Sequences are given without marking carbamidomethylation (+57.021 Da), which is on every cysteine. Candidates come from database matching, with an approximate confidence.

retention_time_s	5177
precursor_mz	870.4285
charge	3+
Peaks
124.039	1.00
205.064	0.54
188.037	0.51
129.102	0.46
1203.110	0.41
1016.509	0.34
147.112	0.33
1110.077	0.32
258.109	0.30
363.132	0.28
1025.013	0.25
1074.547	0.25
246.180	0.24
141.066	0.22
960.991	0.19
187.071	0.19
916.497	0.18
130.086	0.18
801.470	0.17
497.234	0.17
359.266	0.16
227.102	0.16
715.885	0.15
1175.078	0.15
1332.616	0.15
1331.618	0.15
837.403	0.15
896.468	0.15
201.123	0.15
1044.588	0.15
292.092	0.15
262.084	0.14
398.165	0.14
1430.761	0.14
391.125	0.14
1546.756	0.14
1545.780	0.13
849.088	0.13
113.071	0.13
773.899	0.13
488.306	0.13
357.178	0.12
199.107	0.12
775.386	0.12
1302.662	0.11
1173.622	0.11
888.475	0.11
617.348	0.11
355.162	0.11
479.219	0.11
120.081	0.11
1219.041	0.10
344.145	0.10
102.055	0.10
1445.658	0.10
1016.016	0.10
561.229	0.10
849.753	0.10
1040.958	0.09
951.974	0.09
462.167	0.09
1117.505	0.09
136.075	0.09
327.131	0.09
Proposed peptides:
  GM[Oxidation]GEAVQEFVDKEEKDAIEELVK (prob. 0.99)
Molecular formula: C112H181N27O42S
Theoretical neutral mass: 2608.2578 Da
Matched intensity: 66%
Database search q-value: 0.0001
Protein's organism: Homo sapiens
Residues the ladder does not order: G1-M2, F9-V10, A17-I18
Annotated peaks:
ion	m/z
y1	147.112
y2	246.180
y3	359.266
y4	488.306
y5	617.348
y7	801.470
y8	916.497
y9	1044.588
y10	1173.622
y11	1302.662
y12	1430.761
y12^2	715.885
y13	1545.780
y15^2	896.468
y16^2	960.991
y17^2	1025.013
y18^2	1074.547
y19^2	1110.077
y21^2	1203.110
b2	205.064
b3	262.084
b4	391.125
b5	462.167
b6	561.229
y1-H2O	129.102
y1-NH3	130.086
y16-H2O^2	951.974
y17-H2O^2	1016.016
y17-NH3^2	1016.509
b2-CH4SO	141.066
b4-CH4SO	327.131
b5-CH4SO	398.165
b6-CH4SO	497.234
b20-NH3^2	1117.505
a4	363.132
parent-CH4SO^3	849.088
internal GE	187.071
internal QE	258.109
internal VQE	357.178
immonium E	102.055
immonium F	120.081

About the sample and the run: Sample: Homo sapiens. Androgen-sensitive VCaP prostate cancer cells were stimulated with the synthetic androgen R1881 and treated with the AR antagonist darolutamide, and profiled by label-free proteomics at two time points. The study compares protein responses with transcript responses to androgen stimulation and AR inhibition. For digestion, trypsin was used. Instrument and fragmentation method: Q Exactive Plus, HCD.